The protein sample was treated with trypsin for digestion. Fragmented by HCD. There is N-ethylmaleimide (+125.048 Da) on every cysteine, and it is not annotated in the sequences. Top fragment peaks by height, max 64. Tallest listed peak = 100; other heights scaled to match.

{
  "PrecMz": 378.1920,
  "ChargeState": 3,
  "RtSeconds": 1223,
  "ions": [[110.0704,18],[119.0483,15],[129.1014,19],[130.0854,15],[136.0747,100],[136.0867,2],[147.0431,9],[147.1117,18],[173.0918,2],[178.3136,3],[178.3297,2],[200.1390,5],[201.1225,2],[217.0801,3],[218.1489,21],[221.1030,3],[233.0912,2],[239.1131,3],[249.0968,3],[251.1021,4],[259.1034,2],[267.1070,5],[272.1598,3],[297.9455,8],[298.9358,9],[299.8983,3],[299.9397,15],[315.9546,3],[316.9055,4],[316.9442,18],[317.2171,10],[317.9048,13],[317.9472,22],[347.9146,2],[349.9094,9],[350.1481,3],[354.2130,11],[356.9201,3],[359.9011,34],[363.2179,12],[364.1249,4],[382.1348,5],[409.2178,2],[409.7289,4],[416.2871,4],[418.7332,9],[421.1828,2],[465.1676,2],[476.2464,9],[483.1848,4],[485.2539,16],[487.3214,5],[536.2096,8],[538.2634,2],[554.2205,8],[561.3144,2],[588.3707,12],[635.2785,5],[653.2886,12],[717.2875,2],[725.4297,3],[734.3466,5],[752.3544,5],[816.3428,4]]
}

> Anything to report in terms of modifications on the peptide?
Negative.

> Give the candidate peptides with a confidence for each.
1. YDEHTAVVAK (0.99)

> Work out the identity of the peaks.
- 147.1117: y1
- 218.1489: y2
- 317.2171: y3
- 416.2871: y4
- 487.3214: y5
- 588.3707: y6
- 725.4297: y7
- 363.2179: y7++
- 485.2539: y9++
- 717.2875: b6
- 816.3428: b7
- 129.1014: y1-H2O
- 130.0854: y1-NH3
- 200.1390: y2-H2O
- 201.1225: y2-NH3
- 354.2130: y7-H2O++
- 418.7332: y8-H2O++
- 476.2464: y9-H2O++
- 251.1021: a2
- 173.0918: int. TA
- 221.1030: int. HT-H2O
- 239.1131: int. HT
- 249.0968: int. EH-H2O
- 267.1070: int. EH
- 272.1598: int. TAV
- 364.1249: int. DEH-H2O
- 382.1348: int. DEH
- 409.2178: int. HTAV
- 483.1848: int. DEHT
- 110.0704: H immonium
- 136.0747: Y immonium

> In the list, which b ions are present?
b6 and b7.

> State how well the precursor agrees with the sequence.
Against the calculated m/z of 378.1926, the error is -1.6 ppm.

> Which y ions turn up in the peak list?
y1, y2, y3, y4, y5, y6, y7 and y9.